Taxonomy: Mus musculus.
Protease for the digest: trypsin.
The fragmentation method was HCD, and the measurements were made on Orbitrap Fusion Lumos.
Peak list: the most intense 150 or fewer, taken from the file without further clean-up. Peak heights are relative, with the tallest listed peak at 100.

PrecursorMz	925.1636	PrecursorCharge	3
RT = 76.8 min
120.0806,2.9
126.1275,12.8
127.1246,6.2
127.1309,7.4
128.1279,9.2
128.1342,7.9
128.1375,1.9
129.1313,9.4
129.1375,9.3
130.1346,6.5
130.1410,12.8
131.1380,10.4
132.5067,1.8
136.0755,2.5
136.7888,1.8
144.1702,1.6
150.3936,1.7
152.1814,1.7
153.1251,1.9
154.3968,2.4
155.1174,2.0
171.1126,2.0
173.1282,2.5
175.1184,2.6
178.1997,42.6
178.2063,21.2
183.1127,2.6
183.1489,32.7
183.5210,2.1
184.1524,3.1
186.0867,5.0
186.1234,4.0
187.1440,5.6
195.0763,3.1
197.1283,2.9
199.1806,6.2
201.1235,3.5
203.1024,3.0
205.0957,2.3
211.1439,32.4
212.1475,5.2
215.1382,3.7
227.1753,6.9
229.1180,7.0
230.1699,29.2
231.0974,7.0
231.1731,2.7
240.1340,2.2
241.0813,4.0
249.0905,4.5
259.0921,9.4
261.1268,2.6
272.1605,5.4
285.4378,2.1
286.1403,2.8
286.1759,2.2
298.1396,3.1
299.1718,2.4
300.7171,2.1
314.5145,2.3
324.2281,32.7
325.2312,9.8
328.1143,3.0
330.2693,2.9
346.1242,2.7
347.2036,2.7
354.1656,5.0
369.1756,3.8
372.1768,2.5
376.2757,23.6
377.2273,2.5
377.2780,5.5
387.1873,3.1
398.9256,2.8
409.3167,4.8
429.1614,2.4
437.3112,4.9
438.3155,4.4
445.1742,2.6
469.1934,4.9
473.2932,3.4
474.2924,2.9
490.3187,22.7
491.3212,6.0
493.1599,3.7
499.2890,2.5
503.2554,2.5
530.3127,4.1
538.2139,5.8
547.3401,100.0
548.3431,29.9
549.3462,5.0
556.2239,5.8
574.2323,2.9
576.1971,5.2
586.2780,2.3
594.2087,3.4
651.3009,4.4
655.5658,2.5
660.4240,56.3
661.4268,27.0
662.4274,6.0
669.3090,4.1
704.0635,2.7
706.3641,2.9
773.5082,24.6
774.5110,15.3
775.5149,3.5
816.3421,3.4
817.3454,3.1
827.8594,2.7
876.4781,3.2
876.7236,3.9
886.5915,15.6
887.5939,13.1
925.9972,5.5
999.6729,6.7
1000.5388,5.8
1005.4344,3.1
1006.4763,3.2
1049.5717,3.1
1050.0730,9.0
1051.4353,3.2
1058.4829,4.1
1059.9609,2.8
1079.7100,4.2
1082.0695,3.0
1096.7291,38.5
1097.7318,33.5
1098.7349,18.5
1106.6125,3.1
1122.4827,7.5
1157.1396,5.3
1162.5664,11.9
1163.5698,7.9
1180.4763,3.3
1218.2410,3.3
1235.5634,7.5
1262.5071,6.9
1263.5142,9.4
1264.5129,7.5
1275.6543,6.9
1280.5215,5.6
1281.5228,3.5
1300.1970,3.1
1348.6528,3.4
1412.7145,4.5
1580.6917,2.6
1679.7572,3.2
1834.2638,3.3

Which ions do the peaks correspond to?
- y1 +K[+229.1629], 376.2757
- y2 +N, 490.3187
- y3 +G, 547.3401
- y4 +L, 660.4240
- y5 +I, 773.5082
- y6 +L, 886.5915
- y7 +I, 999.6729
- y8 +P, 1096.7291
- b2 +EE, 259.0921
- b3 +L, 372.1768
- b5 +DS, 574.2323
- b11, 1280.5215
- y2-17, 473.2932
- y3-17, 530.3127
- y8-17, 1079.7100
- b2-18, 241.0813
- b3-18, 354.1656
- b4-18, 469.1934
- b5-18, 556.2239
- b6-18, 669.3090
- b7-18, 816.3421
- b11-18, 1262.5071
- a2, 231.0974
- int LG, 171.1126
- int SL-28, 173.1282
- int SL-18, 183.1127
- int PI-28, 183.1489
- int AN, 186.0867
- int TI-28, 187.1440
- int VP, 197.1283
- int IL-28, 199.1806
- int SL, 201.1235
- int PI, 211.1439
- int TI, 215.1382
- int IL, 227.1753
- int LD, 229.1180
- int M[+15.9949]T, 249.0905
- int LM[+15.9949], 261.1268
- int TIA, 286.1759
- int IAN, 299.1718
- int PIL, 324.2281
- int TDE-18, 328.1143
- int TDE, 346.1242
- int PILI, 437.3112
- int M[+15.9949]TDE, 493.1599
- whole tag, 230.1699
- reporter, 126.1275
- reporter, 127.1246
- reporter, 127.1309
- reporter, 128.1279
- reporter, 128.1342
- reporter, 128.1375
- reporter, 129.1313
- reporter, 129.1375
- reporter, 130.1346
- reporter, 130.1410
- reporter, 131.1380
- int PI-28 iso1, 184.1524
- int PI iso1, 212.1475
- whole tag iso1, 231.1731
- int PIL iso1, 325.2312
- y1 iso1, 377.2780
- y2 iso1, 491.3212
- y3 iso1, 548.3431
- y3 iso2, 549.3462
- y4 iso1, 661.4268
- y4 iso2, 662.4274
- y5 iso1, 774.5110
- y5 iso2, 775.5149
- b7-18 iso1, 817.3454
- y6 iso1, 887.5939
- y8 iso1, 1097.7318
- y8 iso2, 1098.7349
- b11-18 iso1, 1263.5142
- b11-18 iso2, 1264.5129
- b11 iso1, 1281.5228

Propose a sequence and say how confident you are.
#1 EELDSLM[+15.9949]TDETIANVPILILGNK[+229.1629] - 0.99

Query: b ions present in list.
b2, b3, b5 and b11.

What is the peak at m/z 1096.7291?
That peak, m/z 1096.7291, is y8: the last 8 residues (PILILGNK), charge 1+.